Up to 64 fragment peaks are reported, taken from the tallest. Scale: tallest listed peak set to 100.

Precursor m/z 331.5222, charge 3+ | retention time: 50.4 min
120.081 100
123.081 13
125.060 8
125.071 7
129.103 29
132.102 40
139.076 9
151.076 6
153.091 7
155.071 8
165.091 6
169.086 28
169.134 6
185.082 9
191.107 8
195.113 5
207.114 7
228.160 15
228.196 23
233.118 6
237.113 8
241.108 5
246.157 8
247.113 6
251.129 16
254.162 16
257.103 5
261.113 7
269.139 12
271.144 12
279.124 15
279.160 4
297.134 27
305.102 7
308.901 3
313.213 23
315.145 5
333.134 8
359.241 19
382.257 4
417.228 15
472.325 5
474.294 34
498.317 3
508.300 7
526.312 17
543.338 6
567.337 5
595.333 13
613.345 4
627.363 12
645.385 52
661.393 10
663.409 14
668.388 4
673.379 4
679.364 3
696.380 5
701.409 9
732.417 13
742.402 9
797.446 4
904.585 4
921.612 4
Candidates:
  RPKGSFSTL [firm]
Modifications: none
Mass error: -0.3 ppm
Share of listed intensity explained: 31%
Backbone bonds with an ion: 5 of 8
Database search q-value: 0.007
Precursor neutral mass: 991.545 Da
Order taken from the database: R1-P2, G4-S5, S7-T8
Annotation:
y(1)	132.102
b(2)	254.162
b(3)	382.257
b(5)	526.312
b(6)	673.379
b(5)-H2O	508.300
b(7)-H2O	742.402
a(5)	498.317
a(6)	645.385
Imm-F	120.081

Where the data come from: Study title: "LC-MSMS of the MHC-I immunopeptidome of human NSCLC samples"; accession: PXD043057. The sample was sourced from Homo sapiens. Recorded for this sample: material: lung tumor tissue; clinical group: non-small cell lung carcinoma; extract: MHC class I immunoprecipitation (W6/32), eluted peptides. Keep in mind that nobody digested this sample with a protease before measuring it. MS instrument: orbitrap.